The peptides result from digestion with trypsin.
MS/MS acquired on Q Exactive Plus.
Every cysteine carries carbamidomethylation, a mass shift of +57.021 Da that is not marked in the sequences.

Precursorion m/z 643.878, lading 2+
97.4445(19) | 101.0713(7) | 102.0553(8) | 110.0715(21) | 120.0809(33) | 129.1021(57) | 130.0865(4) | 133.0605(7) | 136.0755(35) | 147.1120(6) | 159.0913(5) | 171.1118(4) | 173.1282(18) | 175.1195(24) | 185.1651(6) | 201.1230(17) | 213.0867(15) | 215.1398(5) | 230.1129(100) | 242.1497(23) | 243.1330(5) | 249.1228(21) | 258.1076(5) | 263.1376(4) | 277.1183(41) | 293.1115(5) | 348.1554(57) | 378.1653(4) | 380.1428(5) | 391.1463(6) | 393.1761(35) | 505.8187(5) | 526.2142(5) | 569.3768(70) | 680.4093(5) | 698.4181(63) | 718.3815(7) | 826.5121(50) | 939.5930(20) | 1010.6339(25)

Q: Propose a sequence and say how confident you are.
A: FEALKEPLAIR
Confidence: near certain

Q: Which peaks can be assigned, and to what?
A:
m/z 102.0553: imm E
m/z 120.0809: imm F
m/z 175.1195: y(1)
m/z 249.1228: a(2)
m/z 277.1183: b(2)
m/z 348.1554: b(3)
m/z 505.8187: y(9)²⁺
m/z 569.3768: y(5)
m/z 680.4093: y(6)-H2O
m/z 698.4181: y(6)
m/z 718.3815: b(6)
m/z 826.5121: y(7)
m/z 939.5930: y(8)
m/z 1010.6339: y(9)

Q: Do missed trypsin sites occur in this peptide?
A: Cleavage was missed after K5, for a total of 1.

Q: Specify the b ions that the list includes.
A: b2, b3 and b6.

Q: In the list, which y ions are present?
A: y1, y5, y6, y7, y8 and y9.

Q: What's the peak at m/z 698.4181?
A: The ion y(6) accounts for m/z 698.4181: the last 6 residues (EPLAIR), charge 1+.